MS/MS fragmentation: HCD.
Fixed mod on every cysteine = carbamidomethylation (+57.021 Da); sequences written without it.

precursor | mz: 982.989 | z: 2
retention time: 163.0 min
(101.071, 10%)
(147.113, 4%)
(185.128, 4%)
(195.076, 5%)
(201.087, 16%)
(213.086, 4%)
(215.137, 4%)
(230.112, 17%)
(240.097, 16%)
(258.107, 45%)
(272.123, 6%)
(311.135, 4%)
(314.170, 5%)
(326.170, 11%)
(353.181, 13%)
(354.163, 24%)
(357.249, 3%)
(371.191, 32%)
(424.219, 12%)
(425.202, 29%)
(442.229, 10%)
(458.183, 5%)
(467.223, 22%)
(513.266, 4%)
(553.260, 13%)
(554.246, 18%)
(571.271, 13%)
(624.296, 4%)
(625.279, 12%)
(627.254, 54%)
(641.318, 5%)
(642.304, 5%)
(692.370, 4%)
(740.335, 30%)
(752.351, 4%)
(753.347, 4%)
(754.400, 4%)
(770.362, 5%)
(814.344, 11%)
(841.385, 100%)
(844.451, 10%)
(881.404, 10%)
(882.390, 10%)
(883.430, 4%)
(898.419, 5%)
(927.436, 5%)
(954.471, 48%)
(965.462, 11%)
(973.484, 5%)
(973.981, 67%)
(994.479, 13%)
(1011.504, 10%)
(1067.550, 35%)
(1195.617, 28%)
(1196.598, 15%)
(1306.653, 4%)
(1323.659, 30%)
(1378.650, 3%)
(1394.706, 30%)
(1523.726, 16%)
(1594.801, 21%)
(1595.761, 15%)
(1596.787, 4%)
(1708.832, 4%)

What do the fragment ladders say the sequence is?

Precursor m/z 982.989 at 2+ works out to 1963.963 Da neutral mass.

Start at 19.018 (water plus a proton) and follow the y series from the C-terminus:
y(n) 467.223: +448.205 = a gap, not read here
y(n) 627.254: +160.031 = C(+57.02)
y(n) 740.335: +113.081 = L/I
y(n) 841.385: +101.050 = T
y(n) 954.471: +113.086 = L/I
y(n) 1067.550: +113.079 = L/I
y(n) 1195.617: +128.067 = Q
y(n) 1323.659: +128.042 = Q
y(n) 1394.706: +71.047 = A
y(n) 1594.801: +200.095 = a gap, perhaps A + E
MH+ minus the last y ion: 370.17 = a gap, not read here

b ladder from the N-terminus, baseline proton = 1.007:
b2 258.107: +257.100 = a gap, perhaps A + W, or C(+57.02) + P, or E + Q
b3 371.191: +113.084 = L/I
b4 442.229: +71.038 = A
b5 571.271: +129.042 = E
b6 642.304: +71.033 = A
b7 770.362: +128.058 = Q
b8 898.419: +128.057 = Q
b9 1011.504: +113.085 = L/I

Together the steps give [257.100 Da]LAEAQQLLTLC[448.205 Da], with each open stretch written as its mass. Any L could be I.

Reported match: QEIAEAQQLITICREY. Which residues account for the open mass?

- QE: calculated 257.101, observed 257.100
- REY: calculated 448.207, observed 448.205
The peptide's calculated mass is 1963.967 Da.

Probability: 99%
Identified fragments: 467.22 (y3) | 627.25 (y4) | 740.34 (y5) | 841.39 (y6) | 954.47 (y7) | 1067.55 (y8) | 1195.62 (y9) | 1323.66 (y10) | 1394.71 (y11) | 1523.73 (y12) | 1594.80 (y13) | 258.11 (b2) | 371.19 (b3) | 442.23 (b4) | 571.27 (b5) | 642.30 (b6) | 770.36 (b7) | 898.42 (b8) | 1011.50 (b9) | 1306.65 (y10-NH3) | 240.10 (b2-H2O) | 353.18 (b3-H2O) | 354.16 (b3-NH3) | 424.22 (b4-H2O) | 425.20 (b4-NH3) | 553.26 (b5-H2O) | 554.25 (b5-NH3) | 624.30 (b6-H2O) | 625.28 (b6-NH3) | 752.35 (b7-H2O) | 753.35 (b7-NH3) | 881.40 (b8-NH3) | 994.48 (b9-NH3) | 101.07 (a1) | 230.11 (a2) | 973.98 (p-H2O(2+)) | 185.13 (IA internal) | 201.09 (AE internal) | 215.14 (IT internal) | 272.12 (AEA internal) | 314.17 (EIA internal)